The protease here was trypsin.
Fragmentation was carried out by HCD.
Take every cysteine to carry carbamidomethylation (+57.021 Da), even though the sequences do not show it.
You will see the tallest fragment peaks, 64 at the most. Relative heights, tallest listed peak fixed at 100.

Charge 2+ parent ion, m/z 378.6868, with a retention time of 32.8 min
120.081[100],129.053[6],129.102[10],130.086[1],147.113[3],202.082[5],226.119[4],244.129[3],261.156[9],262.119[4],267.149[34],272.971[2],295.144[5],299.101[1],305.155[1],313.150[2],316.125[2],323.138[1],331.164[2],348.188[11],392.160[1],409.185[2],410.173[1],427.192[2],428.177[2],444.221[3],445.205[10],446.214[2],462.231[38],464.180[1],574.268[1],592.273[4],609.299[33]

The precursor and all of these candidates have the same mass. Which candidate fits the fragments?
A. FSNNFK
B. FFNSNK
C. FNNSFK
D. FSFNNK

B

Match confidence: almost certain, 99%
Assigned peaks:
  120.08 F immonium
  129.10 y1-H2O
  130.09 y1-NH3
  147.11 y1
  202.08 NS internal
  244.13 y2-NH3
  261.16 y2
  262.12 FN internal
  267.15 a2
  295.14 b2
  305.16 y5^2+
  316.13 NSN internal
  331.16 y3-NH3
  348.19 y3
  392.16 b3-NH3
  409.19 b3
  444.22 y4-H2O
  445.21 y4-NH3
  462.23 y4
  592.27 y5-NH3
  609.30 y5